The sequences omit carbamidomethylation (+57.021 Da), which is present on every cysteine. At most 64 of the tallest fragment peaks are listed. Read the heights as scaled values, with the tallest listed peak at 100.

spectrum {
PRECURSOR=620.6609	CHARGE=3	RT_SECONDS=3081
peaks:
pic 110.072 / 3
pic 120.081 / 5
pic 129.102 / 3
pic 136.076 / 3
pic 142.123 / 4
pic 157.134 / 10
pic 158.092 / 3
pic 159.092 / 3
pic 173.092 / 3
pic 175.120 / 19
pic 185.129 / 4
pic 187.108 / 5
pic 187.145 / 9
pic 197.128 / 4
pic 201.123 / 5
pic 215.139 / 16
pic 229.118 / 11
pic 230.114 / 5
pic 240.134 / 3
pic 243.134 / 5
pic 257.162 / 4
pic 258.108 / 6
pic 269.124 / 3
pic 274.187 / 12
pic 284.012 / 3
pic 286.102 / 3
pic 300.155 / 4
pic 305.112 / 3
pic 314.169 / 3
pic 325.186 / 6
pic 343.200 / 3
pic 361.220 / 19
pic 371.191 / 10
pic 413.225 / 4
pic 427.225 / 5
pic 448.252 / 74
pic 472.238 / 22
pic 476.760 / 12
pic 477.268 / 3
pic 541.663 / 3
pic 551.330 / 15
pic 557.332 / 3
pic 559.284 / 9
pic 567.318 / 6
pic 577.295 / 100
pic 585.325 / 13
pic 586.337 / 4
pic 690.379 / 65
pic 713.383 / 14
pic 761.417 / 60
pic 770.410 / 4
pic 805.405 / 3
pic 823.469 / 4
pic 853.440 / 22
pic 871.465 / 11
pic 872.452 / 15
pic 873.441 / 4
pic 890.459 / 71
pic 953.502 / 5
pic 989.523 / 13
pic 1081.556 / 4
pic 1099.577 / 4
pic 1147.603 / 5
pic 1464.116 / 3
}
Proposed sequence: LTQELQGTVEALESSVR
Match confidence: 99%
Calculated mass: 1858.9636 Da
Error: -1.5 ppm
Matched intensity: 87%
Protein match: Perilipin-5 (PLIN5, Q00G26)
Protein positions: 290-306
Taxon: Homo sapiens
Stretches of unproven order: L1-T2
Peak identities: internal-AL-CO (157.13) | y1-NH3 (158.09) | y1 (175.12) | internal-AL (185.13) | internal-SV (187.11) | a2 (187.15) | b2-H2O (197.13) | internal-TV (201.12) | b2 (215.14) | internal-VE (229.12) | internal-TQ (230.11) | internal-EL (243.13) | y2-NH3 (257.16) | internal-QE (258.11) | y2 (274.19) | internal-VEA (300.16) | internal-EAL (314.17) | b3-H2O (325.19) | b3 (343.20) | y3 (361.22) | internal-QEL (371.19) | y4 (448.25) | b4 (472.24) | a5 (557.33) | y5-H2O (559.28) | b5-H2O (567.32) | y5 (577.30) | b5 (585.33) | y6 (690.38) | b6 (713.38) | y7 (761.42) | b7 (770.41) | b8-H2O (853.44) | y8-H2O (872.45) | y8-NH3 (873.44) | y8 (890.46) | b9-NH3 (953.50) | y9 (989.52) | b10-H2O (1081.56) | b10 (1099.58) | y11 (1147.60)

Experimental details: The sample was taken from Homo sapiens. The fragments were produced by HCD.